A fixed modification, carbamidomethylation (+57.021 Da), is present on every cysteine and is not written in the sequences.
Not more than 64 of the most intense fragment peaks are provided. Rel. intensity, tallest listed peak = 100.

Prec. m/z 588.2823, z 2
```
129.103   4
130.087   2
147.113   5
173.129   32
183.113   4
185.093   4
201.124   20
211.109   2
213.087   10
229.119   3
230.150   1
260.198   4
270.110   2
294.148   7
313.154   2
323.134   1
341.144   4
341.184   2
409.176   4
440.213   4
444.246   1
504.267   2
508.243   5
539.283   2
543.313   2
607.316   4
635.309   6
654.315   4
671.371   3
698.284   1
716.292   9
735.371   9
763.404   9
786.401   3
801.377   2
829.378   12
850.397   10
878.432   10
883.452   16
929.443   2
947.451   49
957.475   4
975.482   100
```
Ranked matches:
- EVPDGAVVDM(ox)K (prob. 0.99)
Mods: oxidation on M10 | Precursor error: -3.4 ppm | Matched intensity: 43% | Cleavages seen: 8 of 10 | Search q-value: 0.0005 | Source protein: Heterogeneous nuclear ribonucleoprotein U-like protein 1 (LOC113505054, A0A7E5WSU1) | Position in protein: 952-962 | Measured neutral mass: 1174.550 Da | Residues the ladder does not order: E1-V2, G5-A6
Annotation: 947.451 is y9; 201.124 is a2; 883.452 is y9-64; 850.397 is y8; 735.371 is y7; 294.148 is y2; 508.243 is y4; 147.113 is y1; 129.103 is y1-18; 607.316 is y5; 409.176 is y3; 341.144 is int. PDGA; 440.213 is int. PDGAV; 786.401 is y8-64; 671.371 is y7-64; 229.119 is b2; 929.443 is y9-18; 270.110 is int. PDG; 539.283 is int. PDGAVV; 130.087 is y1-17; 211.109 is b2-18; 543.313 is y5-64; 444.246 is y4-64; 230.150 is y2-64

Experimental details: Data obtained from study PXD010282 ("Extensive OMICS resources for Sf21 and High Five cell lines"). The study's record names Spodoptera frugiperda and Trichoplusia ni. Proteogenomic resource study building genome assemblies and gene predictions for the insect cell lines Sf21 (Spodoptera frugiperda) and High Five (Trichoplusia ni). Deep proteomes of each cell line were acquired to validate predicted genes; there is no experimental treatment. Experimental condition: strain: High Five; material: cells; extract: tryptic peptides, high pH reversed-phase prefractionated; method: MaxQuant Andromeda peak list, HCD FTMS. Protease: trypsin. Fragment peaks have been charge-reduced to 1+ wherever their charge could be determined.